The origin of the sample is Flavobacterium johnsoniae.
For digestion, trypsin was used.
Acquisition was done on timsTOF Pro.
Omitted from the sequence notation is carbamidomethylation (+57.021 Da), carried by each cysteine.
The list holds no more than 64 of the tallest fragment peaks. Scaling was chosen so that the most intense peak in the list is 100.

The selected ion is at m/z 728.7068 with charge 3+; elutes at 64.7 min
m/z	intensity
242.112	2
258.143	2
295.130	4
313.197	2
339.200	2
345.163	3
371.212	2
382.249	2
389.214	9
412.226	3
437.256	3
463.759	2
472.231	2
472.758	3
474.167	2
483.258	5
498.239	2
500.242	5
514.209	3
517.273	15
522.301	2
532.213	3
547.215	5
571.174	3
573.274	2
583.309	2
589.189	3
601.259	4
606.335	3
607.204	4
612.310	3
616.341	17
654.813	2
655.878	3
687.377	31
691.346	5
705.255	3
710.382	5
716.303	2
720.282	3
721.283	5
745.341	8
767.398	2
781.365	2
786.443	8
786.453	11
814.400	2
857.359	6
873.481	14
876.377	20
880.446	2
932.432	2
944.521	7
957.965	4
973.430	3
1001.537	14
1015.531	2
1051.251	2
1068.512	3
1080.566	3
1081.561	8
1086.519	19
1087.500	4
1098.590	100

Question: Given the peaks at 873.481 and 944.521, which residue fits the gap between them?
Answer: Subtraction gives 71.040, which matches the residue mass of alanine (A) (71.037).

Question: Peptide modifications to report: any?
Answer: Negative.

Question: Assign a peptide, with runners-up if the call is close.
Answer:
1. GVITDSDGMPLPGASVAVQGGQK | 99%

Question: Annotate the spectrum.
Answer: y12 (1098.590) | y7 (687.377) | b9 (876.377) | b11 (1086.519) | y6 (616.341) | y5 (517.273) | y9 (873.481) | y11 (1001.537) | y4 (389.214) | y12-NH3 (1081.561) | b8 (745.341) | y8 (786.443) | y10 (944.521) | int PGASVA (483.258) | y5-NH3 (500.242) | y20^2 (957.965) | y13^2 (606.335) | b10 (973.430) | b11-H2O (1068.512) | y12-H2O (1080.566) | y10^2 (472.758) | y2-NH3 (258.143) | y10-H2O^2 (463.759) | int LPGA (339.200)

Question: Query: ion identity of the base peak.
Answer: m/z 1098.590 = y12; the last 12 residues (PGASVAVQGGQK), charge 1+.

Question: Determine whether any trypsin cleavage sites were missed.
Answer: None.

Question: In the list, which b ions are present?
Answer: b8, b9, b10 and b11.

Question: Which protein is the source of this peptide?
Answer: SusC/RagA family TonB-linked outer membrane protein (BKM63_21970, A0A1J7BLH6), residues 26 to 48 (shared; other genes: 1).